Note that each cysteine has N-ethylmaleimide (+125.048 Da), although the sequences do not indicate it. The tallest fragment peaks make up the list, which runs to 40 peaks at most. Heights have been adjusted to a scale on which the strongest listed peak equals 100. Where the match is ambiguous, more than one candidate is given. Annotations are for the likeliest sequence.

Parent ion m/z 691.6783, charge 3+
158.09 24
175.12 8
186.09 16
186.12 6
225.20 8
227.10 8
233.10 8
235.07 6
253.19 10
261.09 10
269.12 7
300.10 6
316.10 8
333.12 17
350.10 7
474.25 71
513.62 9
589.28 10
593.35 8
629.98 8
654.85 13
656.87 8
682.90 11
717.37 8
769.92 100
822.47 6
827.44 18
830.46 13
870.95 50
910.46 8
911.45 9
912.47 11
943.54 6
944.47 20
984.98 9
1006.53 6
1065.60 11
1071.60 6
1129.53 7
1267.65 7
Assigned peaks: 175.12 -> y1 +R; 474.25 -> y4 +PAM; 589.28 -> y5 +D; 717.37 -> y6 +K; 830.46 -> y7 +L; 943.54 -> y8 +I; 1071.60 -> y9 +Q; 656.87 -> y11^2 +IQ; 769.92 -> y13^2 +PE; 827.44 -> y14^2 +D; 870.95 -> y15^2 +S; 944.47 -> y16^2 +M(ox); 629.98 -> y16^3; 186.09 -> b2 +NA; 333.12 -> b3 +M(ox); 912.47 -> y16-CH4SO^2; 269.12 -> b3-CH4SO; 316.10 -> b3-NH3; 158.09 -> a2; 227.10 -> int(PE); 235.07 -> int(M(ox)S); 350.10 -> int(M(ox)SD)
Proposed peptide: NAM(ox)SDPEIQQILKDPAMR
Match probability: 99%
Modifications: oxidation on M3; Calculated mass: 2072.0031 Da; Intensity explained: 74%; Bond coverage: 12 of 17

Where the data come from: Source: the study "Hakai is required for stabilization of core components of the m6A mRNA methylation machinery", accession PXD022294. Origin (species): Drosophila melanogaster. Recorded for this sample: strain: S2R+; material: cells; silac mix: Hakai knockdown (heavy) vs lacZ control knockdown (light), forward. The digest was prepared with trypsin. MS/MS on Q Exactive Plus, fragmentation by HCD.